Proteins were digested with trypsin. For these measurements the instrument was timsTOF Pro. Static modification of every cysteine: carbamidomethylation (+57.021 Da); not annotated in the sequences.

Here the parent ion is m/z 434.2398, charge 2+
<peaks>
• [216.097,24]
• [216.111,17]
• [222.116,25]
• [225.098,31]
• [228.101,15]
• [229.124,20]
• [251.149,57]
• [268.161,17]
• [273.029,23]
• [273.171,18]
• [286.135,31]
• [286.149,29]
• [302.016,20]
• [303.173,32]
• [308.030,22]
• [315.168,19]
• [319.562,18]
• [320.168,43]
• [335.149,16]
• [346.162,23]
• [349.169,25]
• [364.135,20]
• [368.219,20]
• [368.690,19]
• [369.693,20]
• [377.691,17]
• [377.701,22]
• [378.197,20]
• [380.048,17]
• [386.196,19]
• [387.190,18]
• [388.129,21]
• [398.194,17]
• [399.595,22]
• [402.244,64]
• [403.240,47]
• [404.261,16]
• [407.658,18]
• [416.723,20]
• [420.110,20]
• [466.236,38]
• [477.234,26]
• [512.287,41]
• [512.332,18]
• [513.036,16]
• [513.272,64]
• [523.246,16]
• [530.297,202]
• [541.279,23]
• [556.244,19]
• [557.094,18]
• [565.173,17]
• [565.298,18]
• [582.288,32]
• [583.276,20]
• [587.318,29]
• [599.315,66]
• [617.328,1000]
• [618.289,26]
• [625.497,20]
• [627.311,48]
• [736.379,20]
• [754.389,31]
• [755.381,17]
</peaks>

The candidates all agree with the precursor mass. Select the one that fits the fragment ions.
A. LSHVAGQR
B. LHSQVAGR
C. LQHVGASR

B
Counting the matched b and y ions gives 5 for A, 9 for B and 2 for C.

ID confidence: 0.99
Assigned peaks: SQ internal (216.097), HS internal (225.098), b_2 (251.149), y_3-NH3 (286.149), y_3 (303.173), b_3-H2O (320.168), y_7-H2O^2 (368.690), y_7^2 (377.701), y_4 (402.244), b_4 (466.236), y_5-NH3 (513.272), y_5 (530.297), b_5 (565.298), y_6-H2O (599.315), y_6 (617.328), y_7-H2O (736.379), y_7 (754.389)